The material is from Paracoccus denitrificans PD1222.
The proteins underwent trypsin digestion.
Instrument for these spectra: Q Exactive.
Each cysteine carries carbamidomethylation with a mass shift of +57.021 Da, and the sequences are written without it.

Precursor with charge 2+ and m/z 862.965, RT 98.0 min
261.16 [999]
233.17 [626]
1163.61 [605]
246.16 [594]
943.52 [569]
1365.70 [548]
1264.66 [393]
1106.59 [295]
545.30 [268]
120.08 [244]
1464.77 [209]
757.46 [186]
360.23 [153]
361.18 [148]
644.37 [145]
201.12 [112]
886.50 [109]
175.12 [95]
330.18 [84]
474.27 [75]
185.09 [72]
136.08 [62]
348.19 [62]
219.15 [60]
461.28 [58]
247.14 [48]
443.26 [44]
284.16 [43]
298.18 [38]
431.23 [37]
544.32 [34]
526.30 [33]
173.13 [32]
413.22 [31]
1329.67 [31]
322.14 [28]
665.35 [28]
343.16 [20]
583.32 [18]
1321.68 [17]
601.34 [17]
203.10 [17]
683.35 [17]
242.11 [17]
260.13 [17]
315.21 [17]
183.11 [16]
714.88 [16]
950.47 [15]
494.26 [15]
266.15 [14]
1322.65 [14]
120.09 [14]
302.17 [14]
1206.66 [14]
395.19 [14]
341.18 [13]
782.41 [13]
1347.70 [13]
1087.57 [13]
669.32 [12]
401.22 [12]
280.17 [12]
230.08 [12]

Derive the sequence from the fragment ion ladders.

Precursor: m/z 862.965; charge: 2+; neutral mass: 1723.915 Da.

y ions read from the C-terminal end; the starting point is water plus a proton (19.018):
y1 175.12: +156.10 = R
y2 246.16: +71.04 = A
y3 361.18: +115.02 = D
y4 474.27: +113.09 = L/I
y5 545.30: +71.03 = A
y6 644.37: +99.07 = V
y7 757.46: +113.09 = L/I
y8 886.50: +129.04 = E
y9 943.52: +57.02 = G
y10 1106.59: +163.07 = Y
y11 1163.61: +57.02 = G
y12 1264.66: +101.05 = T
y13 1365.70: +101.04 = T
y14 1464.77: +99.07 = V
From the final y ion to the full peptide (MH+): 260.15 = a gap that fits F + L/I (order open)

b fragments, read from the N-terminus, starting with one proton (1.007):
b2 261.16: +260.15 = a gap that fits F + L/I (order open)
b3 360.23: +99.07 = V
b4 461.28: +101.05 = T
b(n) 782.41: +321.13 = an unresolved gap

Sequence with mass gaps: <260.15>VTTGYGELVALDAR. Each L may be isoleucine.

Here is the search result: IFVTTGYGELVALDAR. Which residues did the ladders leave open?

260.15: IF, 260.152 by calculation
The peptide's calculated mass is 1723.914 Da.

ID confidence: high, 99%
Interpreted peaks: 261.16 = b2, 233.17 = a2, 1163.61 = y11, 246.16 = y2, 943.52 = y9, 1365.70 = y13, 1264.66 = y12, 1106.59 = y10, 545.30 = y5, 120.08 = F immonium, 1464.77 = y14, 757.46 = y7, 360.23 = b3, 361.18 = y3, 644.37 = y6, 201.12 = internal VT, 886.50 = y8, 175.12 = y1, 330.18 = internal FVT-H2O, 474.27 = y4, 185.09 = internal TT-H2O, 136.08 = Y immonium, 348.19 = internal FVT, 219.15 = internal FV-CO, 461.28 = b4, 247.14 = internal FV, 443.26 = b4-H2O, 284.16 = internal VTT-H2O, 544.32 = b5-H2O, 173.13 = internal VT-CO, 322.14 = internal TGY, 601.34 = b6-H2O, 203.10 = internal TT, 683.35 = y13++, 242.11 = internal TTG-H2O, 260.13 = internal TTG, 183.11 = internal VT-H2O, 950.47 = b9-H2O, 302.17 = internal VTT, 782.41 = b7, 1347.70 = y13-H2O